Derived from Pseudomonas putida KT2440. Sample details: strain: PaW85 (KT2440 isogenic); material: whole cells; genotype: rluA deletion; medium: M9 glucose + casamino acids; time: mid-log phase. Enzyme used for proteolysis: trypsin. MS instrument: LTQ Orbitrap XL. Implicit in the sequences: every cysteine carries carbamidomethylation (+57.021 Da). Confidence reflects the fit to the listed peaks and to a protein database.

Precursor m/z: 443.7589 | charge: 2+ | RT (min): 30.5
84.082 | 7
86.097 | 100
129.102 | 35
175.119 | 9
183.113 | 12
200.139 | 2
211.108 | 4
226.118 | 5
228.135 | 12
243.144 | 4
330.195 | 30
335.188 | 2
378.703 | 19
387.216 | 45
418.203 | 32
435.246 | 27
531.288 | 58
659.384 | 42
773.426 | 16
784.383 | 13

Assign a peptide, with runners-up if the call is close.
LNKLNER (confidence 99%)

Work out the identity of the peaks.
Imm-K-17: 84.082
Imm-L/I: 86.097
y1: 175.119
a2: 200.139
b2-17: 211.108
b2: 228.135
internal NK: 243.144
y5^2+: 330.195
y6-17^2+: 378.703
y6^2+: 387.216
y3: 418.203
prec-17^2+: 435.246
y4: 531.288
y5: 659.384
y6: 773.426

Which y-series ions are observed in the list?
y1, y3, y4, y5 and y6.